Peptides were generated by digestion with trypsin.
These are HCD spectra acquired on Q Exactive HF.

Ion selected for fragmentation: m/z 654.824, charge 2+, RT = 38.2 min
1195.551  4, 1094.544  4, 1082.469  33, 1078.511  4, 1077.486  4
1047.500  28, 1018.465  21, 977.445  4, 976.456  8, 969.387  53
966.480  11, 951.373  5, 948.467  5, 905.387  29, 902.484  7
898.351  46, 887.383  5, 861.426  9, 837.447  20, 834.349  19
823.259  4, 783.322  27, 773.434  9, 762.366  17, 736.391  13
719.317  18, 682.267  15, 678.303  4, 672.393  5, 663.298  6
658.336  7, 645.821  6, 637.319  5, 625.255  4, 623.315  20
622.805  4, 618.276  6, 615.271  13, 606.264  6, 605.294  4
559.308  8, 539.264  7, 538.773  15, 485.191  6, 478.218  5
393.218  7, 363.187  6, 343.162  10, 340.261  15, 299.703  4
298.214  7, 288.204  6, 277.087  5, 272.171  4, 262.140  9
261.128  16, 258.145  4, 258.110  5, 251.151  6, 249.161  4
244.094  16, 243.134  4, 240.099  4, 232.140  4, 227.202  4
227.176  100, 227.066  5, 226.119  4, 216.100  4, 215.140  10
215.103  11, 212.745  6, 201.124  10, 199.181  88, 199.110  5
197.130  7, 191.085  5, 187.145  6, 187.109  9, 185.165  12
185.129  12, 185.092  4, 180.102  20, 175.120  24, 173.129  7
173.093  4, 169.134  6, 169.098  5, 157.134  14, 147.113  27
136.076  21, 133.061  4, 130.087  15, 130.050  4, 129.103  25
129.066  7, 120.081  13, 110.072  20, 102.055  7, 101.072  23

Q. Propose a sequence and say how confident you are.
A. ILIAN(deam)TGM(ox)DTDK
Chance of being right: 99%
Close rivals: none

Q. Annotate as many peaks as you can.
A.
147.113 → y1
262.140 → y2
363.187 → y3
478.218 → y4
625.255 → y5
682.267 → y6
783.322 → y7
898.351 → y8
969.387 → y9
485.191 → y9(2+)
1082.469 → y10
1195.551 → y11
227.176 → b2
340.261 → b3
1047.500 → b10
129.103 → y1-18
130.087 → y1-17
618.276 → y6-64
834.349 → y8-64
905.387 → y9-64
951.373 → y9-18
199.181 → a2
645.821 → precursor-18(2+)
298.214 → int(LIA)

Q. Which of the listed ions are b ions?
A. b2, b3 and b10.